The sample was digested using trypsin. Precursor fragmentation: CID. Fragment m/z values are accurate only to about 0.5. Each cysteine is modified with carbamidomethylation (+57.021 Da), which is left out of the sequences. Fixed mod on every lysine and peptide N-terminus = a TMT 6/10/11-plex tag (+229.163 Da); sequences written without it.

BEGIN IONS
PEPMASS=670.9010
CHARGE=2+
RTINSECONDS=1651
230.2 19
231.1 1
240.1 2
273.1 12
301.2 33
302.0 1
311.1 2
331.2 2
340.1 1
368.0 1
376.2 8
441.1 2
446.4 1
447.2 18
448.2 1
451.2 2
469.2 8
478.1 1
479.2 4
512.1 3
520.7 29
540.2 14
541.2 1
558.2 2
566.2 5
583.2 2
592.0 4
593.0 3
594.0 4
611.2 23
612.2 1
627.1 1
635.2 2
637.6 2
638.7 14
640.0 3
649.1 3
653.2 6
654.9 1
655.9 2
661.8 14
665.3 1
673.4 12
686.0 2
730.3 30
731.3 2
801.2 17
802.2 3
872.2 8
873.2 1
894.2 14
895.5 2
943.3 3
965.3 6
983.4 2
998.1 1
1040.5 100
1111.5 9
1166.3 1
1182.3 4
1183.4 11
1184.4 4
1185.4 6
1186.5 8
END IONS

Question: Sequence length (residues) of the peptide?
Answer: 10 residues in total.

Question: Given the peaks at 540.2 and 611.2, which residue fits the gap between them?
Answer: A difference of 71.0 is observed; it matches alanine (A), residue mass 71.0.

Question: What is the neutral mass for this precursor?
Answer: Neutral mass: 1339.787 Da; formula: (m/z − 1.00728) × 2.

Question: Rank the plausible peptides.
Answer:
  APAAAGPEAK (99%)

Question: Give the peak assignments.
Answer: 273.1 -> a1 | 301.2 -> b1 | 376.2 -> y1 | 447.2 -> y2 | 448.2 -> y2 13C | 469.2 -> b3 | 520.7 -> y9++ | 540.2 -> b4 | 541.2 -> b4 13C | 583.2 -> a5 | 611.2 -> b5 | 612.2 -> b5 13C | 661.8 -> prec-H2O++ | 673.4 -> y4 | 730.3 -> y5 | 731.3 -> y5 13C | 801.2 -> y6 | 802.2 -> y6 13C | 872.2 -> y7 | 873.2 -> y7 13C | 894.2 -> b8 | 943.3 -> y8 | 965.3 -> b9 | 1040.5 -> y9

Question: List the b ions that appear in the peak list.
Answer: b1, b3, b4, b5, b8 and b9.

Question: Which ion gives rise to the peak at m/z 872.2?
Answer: m/z 872.2 represents y7, namely the last 7 residues (AAGPEAK), charge 1+.